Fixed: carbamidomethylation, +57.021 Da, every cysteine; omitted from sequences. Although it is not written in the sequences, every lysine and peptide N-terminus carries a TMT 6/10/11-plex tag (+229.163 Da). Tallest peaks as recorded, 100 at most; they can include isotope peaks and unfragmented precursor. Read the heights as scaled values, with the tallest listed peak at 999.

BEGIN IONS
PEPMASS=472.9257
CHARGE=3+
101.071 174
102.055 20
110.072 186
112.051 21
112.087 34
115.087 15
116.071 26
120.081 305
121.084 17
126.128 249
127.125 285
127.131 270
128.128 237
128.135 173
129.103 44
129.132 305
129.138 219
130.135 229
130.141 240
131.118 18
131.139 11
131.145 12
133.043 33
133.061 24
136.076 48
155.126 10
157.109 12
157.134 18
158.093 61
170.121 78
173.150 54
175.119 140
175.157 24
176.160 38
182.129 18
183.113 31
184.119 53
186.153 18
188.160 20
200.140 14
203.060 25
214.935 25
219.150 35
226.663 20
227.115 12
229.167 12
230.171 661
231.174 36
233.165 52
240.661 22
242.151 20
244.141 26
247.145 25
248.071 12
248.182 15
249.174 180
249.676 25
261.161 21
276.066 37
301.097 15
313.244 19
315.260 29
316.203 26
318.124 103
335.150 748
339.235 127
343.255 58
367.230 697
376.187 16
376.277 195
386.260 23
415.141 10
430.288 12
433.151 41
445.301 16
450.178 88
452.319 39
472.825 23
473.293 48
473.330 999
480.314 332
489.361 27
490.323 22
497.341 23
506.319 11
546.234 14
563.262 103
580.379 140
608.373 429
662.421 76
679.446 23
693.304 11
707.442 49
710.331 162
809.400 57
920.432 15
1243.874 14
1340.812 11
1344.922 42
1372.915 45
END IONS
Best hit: HLQVFLDCR [very strong]
Precursor error: +0.4 ppm
Protein: DNA repair-scaffolding protein (SPIDR, Q14159)
Residues: 832-840
Species: Homo sapiens
Observed mass: 1415.755 Da
Residues whose order the peaks leave open: none
Peak labels:
mz,ion
101.071,imm. Q
110.072,imm. H
112.087,imm. R-NH3
120.081,imm. F
121.084,imm. F M+1
126.128,tag reporter
127.125,tag reporter
127.131,tag reporter
128.128,tag reporter
128.135,tag reporter
129.132,tag reporter
129.138,tag reporter
130.135,tag reporter
130.141,tag reporter
131.139,tag reporter
131.145,tag reporter
133.043,imm. C(cam)
157.109,y1-H2O
158.093,y1-NH3
175.119,y1
184.119,b1²⁺
219.150,int(VF-CO)
230.171,intact tag
231.174,intact tag M+1
233.165,int(FL-CO)
240.661,b2²⁺
242.151,int(LQ)
247.145,int(VF)
248.071,int(DC-CO)
261.161,int(FL)
276.066,int(DC)
318.124,y2-NH3
335.150,y2
339.235,a1
367.230,b1
376.187,int(FLD)
433.151,y3-NH3
450.178,y3
452.319,a2
480.314,b2
546.234,y4-NH3
563.262,y4
580.379,a3
608.373,b3
679.446,a4
693.304,y5-NH3
707.442,b4
710.331,y5
809.400,y6
920.432,y7-NH3

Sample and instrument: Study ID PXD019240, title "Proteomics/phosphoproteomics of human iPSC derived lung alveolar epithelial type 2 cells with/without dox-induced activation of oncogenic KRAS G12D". The sample was sourced from Homo sapiens. Experimental condition: strain: iPSC line with NKX2-1 GFP and SFTPC tdTomato reporters; material: iPSC-derived alveolar epithelial type 2 cells; genotype: doxycycline-inducible KRAS G12D in AAVS1; extract: whole proteome; tmt mix: doxycycline vs vehicle. The protease here was trypsin. Measurements were performed with Q Exactive HF-X as the instrument. Processing: isotope clusters collapsed and converted to charge 1; other peaks left as measured.